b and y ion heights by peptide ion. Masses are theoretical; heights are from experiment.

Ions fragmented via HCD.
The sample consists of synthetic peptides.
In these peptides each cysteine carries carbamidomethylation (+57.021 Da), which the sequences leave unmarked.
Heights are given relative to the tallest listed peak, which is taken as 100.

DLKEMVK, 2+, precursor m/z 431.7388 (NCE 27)
(147.113, 32) (y1),
(229.118, 10) (b2),
(246.181, 7) (y2),
(317.683, 17) (y5²⁺),
(357.213, 3) (b3),
(374.225, 100) (y6²⁺),
(377.222, 8) (y3),
(486.256, 9) (b4),
(506.264, 31) (y4),
(617.296, 14) (b5),
(634.359, 62) (y5),
(716.365, 11) (b6),
(747.443, 2) (y6)

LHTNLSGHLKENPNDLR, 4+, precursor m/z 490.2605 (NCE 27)
(251.150, 92) (b2),
(288.203, 97) (y2),
(307.666, 100) (y5²⁺),
(352.198, 5) (b3),
(403.230, 33) (y3),
(412.555, 8) (y10³⁺),
(430.722, 14) (b8²⁺),
(466.241, 31) (b4),
(487.264, 13) (b9²⁺),
(493.257, 10) (y8²⁺),
(498.267, 7) (y13³⁺),
(517.273, 30) (y4),
(536.281, 10) (y14³⁺),
(549.799, 15) (y9²⁺),
(557.613, 36) (b15³⁺),
(569.964, 77) (y15³⁺),
(579.325, 10) (b5),
(614.326, 40) (y5),
(615.650, 39) (y16³⁺),
(615.833, 21) (b11²⁺),
(646.839, 33) (y11²⁺),
(672.855, 28) (b12²⁺),
(690.355, 32) (y12²⁺),
(728.369, 8) (y6),
(746.897, 23) (y13²⁺),
(857.411, 8) (y7)

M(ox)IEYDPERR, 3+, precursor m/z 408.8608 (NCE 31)
(166.114, 8) (y2²⁺),
(175.119, 9) (y1),
(230.635, 1) (y3²⁺),
(261.127, 1) (b2),
(279.161, 100) (y4²⁺),
(331.220, 3) (y2),
(336.675, 2) (y5²⁺),
(390.169, 1) (b3),
(418.206, 6) (y6²⁺),
(460.263, 1) (y3),
(482.728, 13) (y7²⁺),
(539.270, 3) (y8²⁺),
(557.315, 3) (y4)

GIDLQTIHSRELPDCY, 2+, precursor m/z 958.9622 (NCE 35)
(171.113, 29) (b2),
(182.081, 3) (y1),
(286.140, 100) (b3),
(342.112, 37) (y2),
(399.224, 16) (b4),
(457.139, 6) (y3),
(483.256, 3) (b9²⁺),
(527.282, 4) (b5),
(554.192, 50) (y4),
(561.307, 3) (b10²⁺),
(588.759, 4) (y9²⁺),
(625.828, 12) (b11²⁺),
(628.330, 8) (b6),
(645.301, 1) (y10²⁺),
(667.276, 5) (y5),
(682.370, 7) (b12²⁺),
(741.414, 2) (b7),
(759.854, 2) (y12²⁺),
(788.410, 4) (b14²⁺),
(816.396, 3) (y13²⁺),
(868.425, 1) (b15²⁺),
(873.909, 2) (y14²⁺),
(878.473, 4) (b8),
(952.419, 9) (y7),
(965.505, 8) (b9),
(1039.451, 33) (y8),
(1121.606, 3) (b10),
(1176.510, 60) (y9),
(1250.649, 14) (b11),
(1289.594, 25) (y10),
(1363.733, 15) (b12),
(1390.642, 35) (y11),
(1518.701, 15) (y12),
(1575.812, 3) (b14),
(1631.785, 3) (y13),
(1746.812, 3) (y14)

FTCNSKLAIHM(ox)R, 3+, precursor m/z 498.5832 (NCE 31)
(175.119, 22) (y1),
(230.110, 9) (y3²⁺),
(249.123, 27) (b2),
(286.652, 7) (y4²⁺),
(322.154, 7) (y2),
(369.666, 2) (b6²⁺),
(378.713, 6) (y6²⁺),
(442.760, 4) (y7²⁺),
(459.213, 35) (y3),
(486.276, 11) (y8²⁺),
(543.298, 27) (y9²⁺),
(572.297, 20) (y4),
(623.313, 100) (y10²⁺),
(643.334, 34) (y5),
(660.315, 3) (b11²⁺),
(673.837, 80) (y11²⁺),
(738.324, 3) (b6),
(756.419, 22) (y6),
(851.408, 3) (b7),
(884.513, 3) (y7),
(922.445, 6) (b8),
(971.545, 3) (y8),
(1085.588, 2) (y9)

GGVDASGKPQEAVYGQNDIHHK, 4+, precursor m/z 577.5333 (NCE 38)
(115.050, 24) (b2),
(147.113, 46) (y1),
(214.119, 55) (b3),
(284.172, 89) (y2),
(329.146, 44) (b4),
(382.196, 10) (y6²⁺),
(400.183, 7) (b5),
(421.231, 86) (y3),
(446.225, 8) (y7²⁺),
(474.736, 36) (y8²⁺),
(534.315, 39) (y4),
(545.934, 11) (y14³⁺),
(549.265, 4) (b12²⁺),
(556.268, 34) (y9²⁺),
(605.802, 7) (y10²⁺),
(641.320, 7) (y11²⁺),
(649.342, 26) (y5),
(660.329, 14) (y18³⁺),
(680.331, 10) (b14²⁺),
(763.385, 56) (y6),
(769.384, 28) (b9),
(818.397, 31) (y14²⁺),
(891.443, 13) (y7),
(948.465, 100) (y8),
(1111.528, 68) (y9),
(1210.596, 14) (y10),
(1281.633, 8) (y11)

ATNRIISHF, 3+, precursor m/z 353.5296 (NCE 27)
(166.086, 51) (y1),
(173.092, 13) (b2),
(222.122, 6) (b4²⁺),
(303.145, 28) (y2),
(390.177, 22) (y3),
(443.236, 8) (b4),
(443.748, 48) (y7²⁺),
(494.272, 100) (y8²⁺),
(503.261, 9) (y4)

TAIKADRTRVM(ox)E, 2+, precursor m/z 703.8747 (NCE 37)
(148.060, 10) (y1),
(173.092, 100) (b2),
(286.176, 16) (b3),
(295.096, 10) (y2),
(394.164, 4) (y3),
(404.211, 44) (y6²⁺),
(414.271, 7) (b4),
(485.308, 22) (b5),
(497.243, 6) (y8²⁺),
(507.296, 67) (b9²⁺),
(556.830, 21) (b10²⁺),
(561.290, 7) (y9²⁺),
(600.335, 63) (b6),
(617.832, 11) (y10²⁺),
(630.348, 34) (b11²⁺),
(653.351, 6) (y11²⁺),
(756.436, 10) (b7),
(807.414, 15) (y6)

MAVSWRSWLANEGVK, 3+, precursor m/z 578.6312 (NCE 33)
(147.113, 28) (y1),
(203.085, 59) (b2),
(246.181, 7) (y2),
(302.153, 6) (b3),
(303.203, 22) (y3),
(389.185, 2) (b4),
(432.245, 7) (y4),
(546.288, 9) (y5),
(580.315, 2) (y10²⁺),
(617.325, 21) (y6),
(651.824, 1) (b11²⁺),
(673.354, 16) (y11²⁺),
(716.870, 83) (y12²⁺),
(730.409, 10) (y7),
(766.404, 100) (y13²⁺),
(801.923, 79) (y14²⁺),
(916.489, 5) (y8),
(1003.521, 6) (y9),
(1188.598, 4) (b10)

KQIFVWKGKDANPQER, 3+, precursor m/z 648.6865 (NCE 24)
(175.119, 30) (y1),
(257.161, 14) (b2),
(304.162, 12) (y2),
(370.245, 21) (b3),
(507.752, 37) (y9²⁺),
(529.273, 35) (y4),
(558.340, 20) (b9²⁺),
(571.799, 21) (y10²⁺),
(615.853, 8) (b10²⁺),
(616.382, 25) (b5),
(664.839, 28) (y11²⁺),
(708.393, 17) (b12²⁺),
(714.353, 50) (y6),
(787.907, 44) (y13²⁺),
(802.461, 13) (b6),
(829.380, 38) (y7),
(844.449, 100) (y14²⁺),
(908.479, 72) (y15²⁺),
(1014.496, 30) (y9)

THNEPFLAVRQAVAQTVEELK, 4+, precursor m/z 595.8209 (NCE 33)
(147.113, 29) (y1),
(239.114, 62) (b2),
(260.197, 34) (y2),
(290.130, 13) (b5²⁺),
(309.179, 6) (y5²⁺),
(353.157, 13) (b3),
(389.239, 12) (y3),
(420.206, 10) (b7²⁺),
(431.895, 10) (b11³⁺),
(455.725, 6) (b8²⁺),
(482.199, 58) (b4),
(518.282, 44) (y4),
(579.252, 12) (b5),
(583.309, 14) (b10²⁺),
(617.350, 42) (y5),
(647.339, 40) (b11²⁺),
(682.857, 100) (b12²⁺),
(718.398, 80) (y6),
(726.321, 53) (b6),
(732.391, 73) (b13²⁺),
(735.917, 12) (y13²⁺),
(745.390, 14) (b20³⁺),
(767.910, 52) (b14²⁺),
(771.436, 38) (y14²⁺),
(827.978, 13) (y15²⁺),
(831.939, 12) (b15²⁺),
(846.457, 23) (y7),
(882.463, 9) (b16²⁺),
(910.442, 8) (b8),
(917.494, 22) (y8)

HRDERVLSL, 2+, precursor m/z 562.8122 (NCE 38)
(110.071, 100) (Imm-H),
(132.102, 27) (y1),
(219.134, 36) (y2),
(294.167, 27) (b2),
(347.673, 47) (b5²⁺),
(409.194, 57) (b3),
(453.749, 25) (b7²⁺),
(494.283, 13) (y8²⁺),
(497.265, 22) (b8²⁺),
(587.388, 17) (y5),
(694.338, 12) (b5),
(716.430, 60) (y6),
(831.457, 68) (y7)